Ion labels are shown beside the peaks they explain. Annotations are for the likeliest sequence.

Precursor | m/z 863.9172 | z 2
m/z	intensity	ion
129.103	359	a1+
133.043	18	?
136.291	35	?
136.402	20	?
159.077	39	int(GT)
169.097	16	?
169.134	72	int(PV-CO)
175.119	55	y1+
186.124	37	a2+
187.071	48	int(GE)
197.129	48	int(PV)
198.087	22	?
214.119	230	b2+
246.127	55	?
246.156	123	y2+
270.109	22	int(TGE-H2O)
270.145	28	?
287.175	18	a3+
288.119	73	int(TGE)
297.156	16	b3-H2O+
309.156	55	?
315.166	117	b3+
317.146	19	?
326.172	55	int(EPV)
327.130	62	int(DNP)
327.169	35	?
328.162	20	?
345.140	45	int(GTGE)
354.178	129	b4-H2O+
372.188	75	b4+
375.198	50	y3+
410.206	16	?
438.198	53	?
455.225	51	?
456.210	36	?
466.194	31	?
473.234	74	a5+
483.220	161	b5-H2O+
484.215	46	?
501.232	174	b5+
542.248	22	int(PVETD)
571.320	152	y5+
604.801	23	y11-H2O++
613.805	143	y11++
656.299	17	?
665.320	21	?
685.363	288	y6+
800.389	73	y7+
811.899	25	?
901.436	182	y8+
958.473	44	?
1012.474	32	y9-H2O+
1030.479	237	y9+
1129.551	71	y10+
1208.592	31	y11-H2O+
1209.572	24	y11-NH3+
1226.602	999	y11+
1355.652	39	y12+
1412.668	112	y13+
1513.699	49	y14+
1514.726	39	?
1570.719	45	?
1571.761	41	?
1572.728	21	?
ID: [+57.0215]-VGTGEPVETDNPVEAR (possible, 60%)
Neutral mass: 1725.820 Da

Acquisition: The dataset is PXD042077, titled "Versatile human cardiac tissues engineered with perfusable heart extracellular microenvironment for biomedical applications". Source species: Sus scrofa domesticus. The sample: material: decellularized heart extracellular matrix hydrogel. Digested with trypsin. Acquisition: HCD on Q Exactive HF.